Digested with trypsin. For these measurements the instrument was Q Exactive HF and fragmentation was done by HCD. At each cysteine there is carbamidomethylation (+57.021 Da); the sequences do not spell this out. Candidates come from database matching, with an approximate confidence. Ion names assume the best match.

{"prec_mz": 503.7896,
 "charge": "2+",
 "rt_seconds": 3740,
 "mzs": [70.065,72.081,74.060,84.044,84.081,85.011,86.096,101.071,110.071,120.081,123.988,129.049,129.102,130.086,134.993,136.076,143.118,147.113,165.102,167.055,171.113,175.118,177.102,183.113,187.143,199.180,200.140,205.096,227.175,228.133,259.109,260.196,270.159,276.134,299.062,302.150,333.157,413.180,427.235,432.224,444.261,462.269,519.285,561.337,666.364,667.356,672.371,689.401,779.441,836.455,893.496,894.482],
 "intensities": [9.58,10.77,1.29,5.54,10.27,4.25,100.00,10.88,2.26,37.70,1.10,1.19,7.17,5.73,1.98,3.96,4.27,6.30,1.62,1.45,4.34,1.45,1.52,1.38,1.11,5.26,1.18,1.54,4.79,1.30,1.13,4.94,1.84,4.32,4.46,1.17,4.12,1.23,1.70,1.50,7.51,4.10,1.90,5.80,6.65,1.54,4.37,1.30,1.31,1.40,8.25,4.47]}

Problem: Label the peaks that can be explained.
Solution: imm. L/I (86.10), imm. F (120.08), imm. Q (101.07), imm. V (72.08), imm. K-NH3 (84.08), y7 (893.50), y3-H2O (444.26), y1-H2O (129.10), y1 (147.11), y4 (561.34), y1-NH3 (130.09), imm. Q-NH3 (84.04), y2 (260.20), y5-NH3 (672.37), b2 (171.11), internal-FQ (276.13), a2 (143.12), internal-GFQ (333.16), y3 (462.27), internal-GF (205.10), internal-GF-CO (177.10), internal-GFQV (432.22), y6 (836.46), y5 (689.40), internal-QV (228.13), internal-QV-CO (200.14), internal-VW(+15.99) (302.15)

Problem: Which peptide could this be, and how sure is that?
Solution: LGFQVW(+15.99)LK
Assignment confidence: probable